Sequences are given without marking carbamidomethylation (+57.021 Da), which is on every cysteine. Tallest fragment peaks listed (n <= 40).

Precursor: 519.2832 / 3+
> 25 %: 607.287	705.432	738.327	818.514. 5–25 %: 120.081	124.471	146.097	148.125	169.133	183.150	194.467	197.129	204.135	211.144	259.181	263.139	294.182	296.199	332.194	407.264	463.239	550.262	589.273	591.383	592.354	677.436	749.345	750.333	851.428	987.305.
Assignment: LPPVLANLMGSMGAGK
Estimated confidence: secure, 99%
Also possible: nothing close
Elemental formula: C68H118N18O19S2
Calculated mass: 1554.8262 Da
Intensity explained: 76%
Source protein: Serine/threonine-protein phosphatase 1 regulatory subunit 10 (Ppp1r10, Q80W00)
Position in protein: 554-569
Species: Mus musculus
Ions assigned:
- 204.135: y2+
- 332.194: y4+
- 463.239: y5+
- 550.262: y6+
- 607.287: y7+
- 738.327: y8+
- 851.428: y9+
- 211.144: b2+
- 407.264: b4+
- 591.383: b6+
- 705.432: b7+
- 818.514: b8+
- 589.273: y7-H2O+
- 183.150: a2+
- 677.436: a7+
- 169.133: internal PV-CO
- 197.129: internal PV
- 294.182: internal PPV

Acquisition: The sample analysed here came from Mus musculus. The sample: material: primary myoblasts; genotype: floxed control (Tnf flox); time: 2 days differentiation; extract: nuclear protein fraction. Protein digestion was performed with trypsin. Which instrument and fragmentation? Orbitrap Exploris 480 and HCD.